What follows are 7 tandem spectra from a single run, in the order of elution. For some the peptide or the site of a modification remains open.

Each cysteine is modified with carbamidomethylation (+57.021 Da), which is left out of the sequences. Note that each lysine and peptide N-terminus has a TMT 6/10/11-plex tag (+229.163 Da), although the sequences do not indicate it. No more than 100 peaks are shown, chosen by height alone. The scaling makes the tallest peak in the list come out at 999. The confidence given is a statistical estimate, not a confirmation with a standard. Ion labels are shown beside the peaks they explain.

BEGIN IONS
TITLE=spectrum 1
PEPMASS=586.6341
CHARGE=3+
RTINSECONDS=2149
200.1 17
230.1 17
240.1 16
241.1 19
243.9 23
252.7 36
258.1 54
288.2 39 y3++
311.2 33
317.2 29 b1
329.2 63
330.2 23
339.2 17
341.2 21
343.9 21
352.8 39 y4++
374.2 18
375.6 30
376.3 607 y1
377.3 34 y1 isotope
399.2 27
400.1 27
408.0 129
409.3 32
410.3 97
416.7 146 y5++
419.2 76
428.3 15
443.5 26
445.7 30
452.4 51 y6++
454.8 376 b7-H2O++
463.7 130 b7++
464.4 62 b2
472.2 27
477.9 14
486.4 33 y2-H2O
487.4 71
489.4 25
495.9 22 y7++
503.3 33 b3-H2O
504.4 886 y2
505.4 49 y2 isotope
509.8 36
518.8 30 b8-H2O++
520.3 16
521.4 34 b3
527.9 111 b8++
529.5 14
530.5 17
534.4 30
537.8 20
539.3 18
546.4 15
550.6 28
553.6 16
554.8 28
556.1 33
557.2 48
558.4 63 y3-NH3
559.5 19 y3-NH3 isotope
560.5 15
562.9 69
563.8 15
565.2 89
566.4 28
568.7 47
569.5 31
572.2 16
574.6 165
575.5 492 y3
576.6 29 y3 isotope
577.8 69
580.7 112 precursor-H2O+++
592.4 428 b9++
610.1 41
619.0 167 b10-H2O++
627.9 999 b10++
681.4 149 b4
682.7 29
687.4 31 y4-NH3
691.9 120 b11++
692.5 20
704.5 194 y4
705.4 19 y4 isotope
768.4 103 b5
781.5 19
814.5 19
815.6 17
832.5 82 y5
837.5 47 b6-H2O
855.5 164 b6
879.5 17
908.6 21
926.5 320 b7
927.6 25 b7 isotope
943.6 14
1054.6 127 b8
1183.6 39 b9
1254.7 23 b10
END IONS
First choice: SFGCSSAQEAQK
Confidence in the match: confident
Error: -0.9 ppm | Cleavages seen: 11 of 11 | Measured neutral mass: 1756.880 Da | Peptide ends: one end was not made by the enzyme

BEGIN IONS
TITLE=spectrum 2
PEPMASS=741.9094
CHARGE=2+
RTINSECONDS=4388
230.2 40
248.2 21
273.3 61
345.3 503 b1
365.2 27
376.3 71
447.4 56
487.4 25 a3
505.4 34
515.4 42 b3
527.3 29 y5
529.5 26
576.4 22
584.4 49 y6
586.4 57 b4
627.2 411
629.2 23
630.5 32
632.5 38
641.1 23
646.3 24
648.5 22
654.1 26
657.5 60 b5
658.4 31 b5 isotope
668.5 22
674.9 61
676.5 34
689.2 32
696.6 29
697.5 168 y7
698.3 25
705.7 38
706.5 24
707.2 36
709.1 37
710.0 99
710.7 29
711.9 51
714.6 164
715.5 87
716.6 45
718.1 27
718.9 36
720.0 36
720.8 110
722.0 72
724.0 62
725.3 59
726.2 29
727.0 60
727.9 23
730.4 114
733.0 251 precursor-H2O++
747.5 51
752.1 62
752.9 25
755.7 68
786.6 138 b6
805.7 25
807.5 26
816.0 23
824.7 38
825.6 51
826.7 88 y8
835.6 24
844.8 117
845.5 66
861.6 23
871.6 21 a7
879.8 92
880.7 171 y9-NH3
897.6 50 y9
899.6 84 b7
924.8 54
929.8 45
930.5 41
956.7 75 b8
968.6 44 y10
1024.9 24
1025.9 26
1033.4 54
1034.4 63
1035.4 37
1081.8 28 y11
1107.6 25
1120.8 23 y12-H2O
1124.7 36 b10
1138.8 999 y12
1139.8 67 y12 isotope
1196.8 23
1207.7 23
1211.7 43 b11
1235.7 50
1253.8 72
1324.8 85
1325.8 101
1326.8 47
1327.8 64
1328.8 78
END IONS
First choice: N(deam)GLAAELGPASPR
Confidence in the match: confident
Error: +0.1 ppm | Cleavages seen: 10 of 12 | Measured neutral mass: 1481.804 Da

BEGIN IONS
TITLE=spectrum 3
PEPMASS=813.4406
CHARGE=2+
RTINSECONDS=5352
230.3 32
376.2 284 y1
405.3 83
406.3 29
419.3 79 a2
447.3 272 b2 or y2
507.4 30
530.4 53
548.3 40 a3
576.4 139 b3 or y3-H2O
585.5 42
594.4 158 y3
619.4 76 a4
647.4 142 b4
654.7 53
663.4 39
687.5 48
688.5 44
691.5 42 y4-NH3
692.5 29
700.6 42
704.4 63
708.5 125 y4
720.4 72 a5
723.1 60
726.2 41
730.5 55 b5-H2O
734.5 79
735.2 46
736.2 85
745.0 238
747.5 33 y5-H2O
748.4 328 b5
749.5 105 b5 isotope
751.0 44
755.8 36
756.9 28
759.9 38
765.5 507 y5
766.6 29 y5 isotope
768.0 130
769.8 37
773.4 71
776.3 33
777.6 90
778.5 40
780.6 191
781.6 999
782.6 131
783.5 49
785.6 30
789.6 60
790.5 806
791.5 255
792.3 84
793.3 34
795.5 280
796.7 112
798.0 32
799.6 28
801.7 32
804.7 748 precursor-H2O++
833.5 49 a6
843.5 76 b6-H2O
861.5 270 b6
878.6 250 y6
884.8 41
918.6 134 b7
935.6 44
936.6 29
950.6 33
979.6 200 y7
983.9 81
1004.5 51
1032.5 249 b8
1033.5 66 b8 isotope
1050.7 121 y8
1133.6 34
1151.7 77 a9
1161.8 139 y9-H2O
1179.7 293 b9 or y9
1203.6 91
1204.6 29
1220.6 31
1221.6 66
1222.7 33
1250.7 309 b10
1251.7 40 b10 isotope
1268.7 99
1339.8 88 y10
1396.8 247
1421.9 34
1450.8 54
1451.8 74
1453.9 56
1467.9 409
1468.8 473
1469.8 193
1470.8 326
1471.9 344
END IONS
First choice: GCT(fo)ATLGNFAK
Confidence in the match: leaning
Measured neutral mass: 1624.867 Da

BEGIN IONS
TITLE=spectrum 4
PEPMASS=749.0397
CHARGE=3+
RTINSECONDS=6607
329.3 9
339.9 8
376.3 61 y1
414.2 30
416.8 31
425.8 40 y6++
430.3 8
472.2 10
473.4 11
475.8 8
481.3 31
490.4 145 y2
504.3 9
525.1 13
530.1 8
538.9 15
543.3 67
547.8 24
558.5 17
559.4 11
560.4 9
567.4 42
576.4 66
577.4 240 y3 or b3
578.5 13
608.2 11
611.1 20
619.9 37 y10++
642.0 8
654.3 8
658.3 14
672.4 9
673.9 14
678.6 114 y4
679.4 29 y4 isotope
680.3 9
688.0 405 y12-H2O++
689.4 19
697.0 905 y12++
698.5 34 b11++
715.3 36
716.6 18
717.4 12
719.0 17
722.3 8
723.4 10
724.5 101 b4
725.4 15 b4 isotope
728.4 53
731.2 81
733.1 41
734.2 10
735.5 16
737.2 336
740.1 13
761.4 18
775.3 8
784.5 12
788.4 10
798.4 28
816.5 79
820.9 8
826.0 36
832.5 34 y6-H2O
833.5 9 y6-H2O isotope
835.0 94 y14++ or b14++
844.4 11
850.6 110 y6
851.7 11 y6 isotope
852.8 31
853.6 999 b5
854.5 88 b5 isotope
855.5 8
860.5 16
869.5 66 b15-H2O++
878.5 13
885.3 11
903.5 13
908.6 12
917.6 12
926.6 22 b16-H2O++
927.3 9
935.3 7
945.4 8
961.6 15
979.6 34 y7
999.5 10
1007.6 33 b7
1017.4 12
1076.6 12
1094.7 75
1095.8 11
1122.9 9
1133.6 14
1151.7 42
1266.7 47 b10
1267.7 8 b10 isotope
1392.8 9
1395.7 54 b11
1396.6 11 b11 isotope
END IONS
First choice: VTFFEPGSGDEN(deam)GTSNK
Confidence in the match: confident
Error: +0.9 ppm | Cleavages seen: 8 of 16 | Measured neutral mass: 2244.097 Da

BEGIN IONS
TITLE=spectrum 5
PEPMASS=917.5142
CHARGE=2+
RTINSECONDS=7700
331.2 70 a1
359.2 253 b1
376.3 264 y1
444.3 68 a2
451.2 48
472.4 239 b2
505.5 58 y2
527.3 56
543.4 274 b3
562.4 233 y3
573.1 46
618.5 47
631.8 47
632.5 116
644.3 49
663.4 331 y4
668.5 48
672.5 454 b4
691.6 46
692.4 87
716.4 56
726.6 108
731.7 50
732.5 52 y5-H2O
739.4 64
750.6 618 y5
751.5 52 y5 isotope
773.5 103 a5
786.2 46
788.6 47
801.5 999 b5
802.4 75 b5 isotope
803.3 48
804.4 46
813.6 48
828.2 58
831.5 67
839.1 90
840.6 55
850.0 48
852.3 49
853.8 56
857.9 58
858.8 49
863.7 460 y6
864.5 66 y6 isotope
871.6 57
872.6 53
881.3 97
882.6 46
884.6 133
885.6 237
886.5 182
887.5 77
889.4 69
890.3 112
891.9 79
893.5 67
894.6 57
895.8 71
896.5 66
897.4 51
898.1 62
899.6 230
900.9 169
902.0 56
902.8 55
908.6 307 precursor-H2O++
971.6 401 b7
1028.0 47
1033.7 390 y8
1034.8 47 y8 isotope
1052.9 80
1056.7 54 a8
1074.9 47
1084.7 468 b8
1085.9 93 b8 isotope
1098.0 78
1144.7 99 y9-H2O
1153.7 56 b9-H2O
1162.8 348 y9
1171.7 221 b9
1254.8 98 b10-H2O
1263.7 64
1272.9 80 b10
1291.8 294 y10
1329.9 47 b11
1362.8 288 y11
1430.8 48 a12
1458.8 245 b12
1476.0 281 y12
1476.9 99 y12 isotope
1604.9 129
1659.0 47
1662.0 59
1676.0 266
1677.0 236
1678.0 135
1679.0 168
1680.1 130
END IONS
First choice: ELAEQ(deam)LGLSTGEK
Confidence in the match: confident
Error: +0.1 ppm | Cleavages seen: 11 of 12 | Measured neutral mass: 1833.014 Da

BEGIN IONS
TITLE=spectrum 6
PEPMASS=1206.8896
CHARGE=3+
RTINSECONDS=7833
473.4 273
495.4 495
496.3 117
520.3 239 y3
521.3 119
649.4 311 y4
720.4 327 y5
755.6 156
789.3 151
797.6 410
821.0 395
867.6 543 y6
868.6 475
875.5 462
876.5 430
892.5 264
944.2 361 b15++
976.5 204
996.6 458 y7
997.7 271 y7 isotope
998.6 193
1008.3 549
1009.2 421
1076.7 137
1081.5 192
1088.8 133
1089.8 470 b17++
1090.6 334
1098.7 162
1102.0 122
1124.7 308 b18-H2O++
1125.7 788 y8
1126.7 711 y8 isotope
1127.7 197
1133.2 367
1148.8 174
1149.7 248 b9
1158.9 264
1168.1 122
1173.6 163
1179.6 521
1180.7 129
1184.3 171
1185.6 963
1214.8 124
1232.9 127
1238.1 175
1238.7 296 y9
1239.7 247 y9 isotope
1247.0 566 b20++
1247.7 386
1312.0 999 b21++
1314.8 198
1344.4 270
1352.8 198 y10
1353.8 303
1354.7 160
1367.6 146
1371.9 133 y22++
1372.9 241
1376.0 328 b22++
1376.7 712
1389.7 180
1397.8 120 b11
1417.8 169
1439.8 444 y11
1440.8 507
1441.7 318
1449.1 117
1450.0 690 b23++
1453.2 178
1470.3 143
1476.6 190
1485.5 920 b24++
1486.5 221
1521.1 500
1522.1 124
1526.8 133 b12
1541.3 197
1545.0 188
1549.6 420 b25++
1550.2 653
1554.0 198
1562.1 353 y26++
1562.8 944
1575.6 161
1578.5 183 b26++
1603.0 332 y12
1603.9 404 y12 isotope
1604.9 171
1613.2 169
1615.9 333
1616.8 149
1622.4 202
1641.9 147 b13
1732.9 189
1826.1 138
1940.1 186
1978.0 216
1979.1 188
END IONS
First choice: Q(deam)HPPADSSVTM(ox)EDMNEYSNIEEFAEGSK at M+1
Confidence in the match: tentative
Competing matches: QHPPADSSVTM(ox)EDMNEYSNIEEFAEGSK at M+2 (doubtful); QHPPADSSVTMEDM(ox)NEYSNIEEFAEGSK at M+2 (doubtful); QHPPADSSVTM(ox)EDMN(deam)EYSNIEEFAEGSK at M+1 (doubtful)
Measured neutral mass: 3617.647 Da (M+1 peak)

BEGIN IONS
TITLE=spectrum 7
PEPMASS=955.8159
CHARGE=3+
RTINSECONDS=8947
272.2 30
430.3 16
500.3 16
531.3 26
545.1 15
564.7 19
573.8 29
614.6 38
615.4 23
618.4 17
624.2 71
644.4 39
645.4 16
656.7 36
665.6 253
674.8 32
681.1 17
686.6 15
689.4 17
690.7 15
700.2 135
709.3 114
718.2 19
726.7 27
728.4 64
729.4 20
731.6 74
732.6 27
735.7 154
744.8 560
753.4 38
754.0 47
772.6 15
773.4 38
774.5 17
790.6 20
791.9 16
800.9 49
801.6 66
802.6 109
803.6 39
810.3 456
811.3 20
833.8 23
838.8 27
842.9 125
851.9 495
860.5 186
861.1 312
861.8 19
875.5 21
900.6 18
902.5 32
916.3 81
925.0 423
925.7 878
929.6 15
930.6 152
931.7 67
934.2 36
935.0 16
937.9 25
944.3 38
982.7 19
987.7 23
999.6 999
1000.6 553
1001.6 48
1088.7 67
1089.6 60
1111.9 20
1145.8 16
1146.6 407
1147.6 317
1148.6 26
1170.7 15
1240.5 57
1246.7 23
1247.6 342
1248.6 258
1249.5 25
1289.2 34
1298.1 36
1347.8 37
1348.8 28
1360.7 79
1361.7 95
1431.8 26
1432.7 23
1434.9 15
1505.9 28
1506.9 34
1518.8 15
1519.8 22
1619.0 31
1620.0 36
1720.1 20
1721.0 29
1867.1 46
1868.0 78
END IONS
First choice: unidentified
Measured neutral mass: 2864.426 Da

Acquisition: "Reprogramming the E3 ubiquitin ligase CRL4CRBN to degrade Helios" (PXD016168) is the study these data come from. The sample was sourced from Homo sapiens. Conditions of this sample: run type: fraction series; strain: Jurkat; material: cells; health: T-cell acute lymphoblastic leukemia cell line; time: 4 hours; tmt channels: vehicle (DMSO) x3, ALV1 1 µM, ALV2 1 µM; fraction: 18. Protein cleavage by trypsin. Setup: Orbitrap Fusion Lumos, CID. Fragment m/z values are accurate only to about 0.5.